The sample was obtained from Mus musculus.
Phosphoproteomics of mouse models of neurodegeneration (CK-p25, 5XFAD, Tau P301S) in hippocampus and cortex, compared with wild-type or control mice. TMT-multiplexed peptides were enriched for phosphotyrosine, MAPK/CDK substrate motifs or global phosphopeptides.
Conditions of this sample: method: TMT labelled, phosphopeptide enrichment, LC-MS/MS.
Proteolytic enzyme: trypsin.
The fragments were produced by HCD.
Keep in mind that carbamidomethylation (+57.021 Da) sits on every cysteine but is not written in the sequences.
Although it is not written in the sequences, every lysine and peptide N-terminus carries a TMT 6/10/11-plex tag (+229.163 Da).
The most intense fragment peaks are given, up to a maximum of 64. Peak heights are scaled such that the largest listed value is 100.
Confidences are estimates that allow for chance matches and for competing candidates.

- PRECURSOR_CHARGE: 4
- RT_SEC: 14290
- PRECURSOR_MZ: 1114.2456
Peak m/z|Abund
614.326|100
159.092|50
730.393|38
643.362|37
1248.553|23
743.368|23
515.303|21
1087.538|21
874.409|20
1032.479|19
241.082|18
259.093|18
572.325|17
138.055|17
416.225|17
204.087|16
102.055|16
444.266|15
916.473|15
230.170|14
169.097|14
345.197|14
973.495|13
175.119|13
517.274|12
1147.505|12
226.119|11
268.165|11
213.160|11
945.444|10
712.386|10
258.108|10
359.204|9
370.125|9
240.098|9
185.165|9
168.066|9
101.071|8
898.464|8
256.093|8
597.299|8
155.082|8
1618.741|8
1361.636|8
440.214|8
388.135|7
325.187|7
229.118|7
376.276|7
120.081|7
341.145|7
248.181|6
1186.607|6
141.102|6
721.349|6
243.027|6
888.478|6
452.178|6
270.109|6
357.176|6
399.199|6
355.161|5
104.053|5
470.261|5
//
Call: DVAGASWGNVS[Phospho]GEEEEEEDGPAVLVEQLTDSAMEPTGPSR
Confidence: very strong
Lower-ranked matches: none
Elemental formula: C180[13C]4H287N47[15N]O76PS | Calculated mass: 4452.9631 Da | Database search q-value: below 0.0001 | Protein: Guanine nucleotide-binding protein-like 1 (Gnl1, P36916) | Taxon: Mus musculus | Observed mass: 4452.953 Da | Order not shown by the fragments: S11-V25, E26-Q27, P38-S39
Peak assignments:
175.12  y1
359.20  y3
416.23  y4
517.27  y5
614.33  y6
743.37  y7
874.41  y8
945.44  y9
1032.48  y10
1147.51  y11
1248.55  y12
1361.64  y13
1618.74  y15
345.20  b1
444.27  b2
515.30  b3
572.33  b4
643.36  b5
730.39  b6
916.47  b7
973.50  b8
1087.54  b9
1186.61  b10
399.20  y4-17
597.30  y6-17
712.39  b6-18
898.46  b7-18
888.48  a7
141.10  int PA-28
155.08  int GP
169.10  int PA
185.17  int VL-28
213.16  int VL
226.12  int GPA
229.12  int VE
240.10  int EQ-18
241.08  int EE-18
258.11  int EQ
259.09  int EE
268.17  int PAV
270.11  int DGP
325.19  int GPAV
341.15  int DGPA
357.18  int VEQ
370.13  int EEE-18
388.14  int EEE
440.21  int PTGPS
470.26  int LVEQ
101.07  imm. Q
102.06  imm. E
104.05  imm. M
159.09  imm. W
230.17  whole tag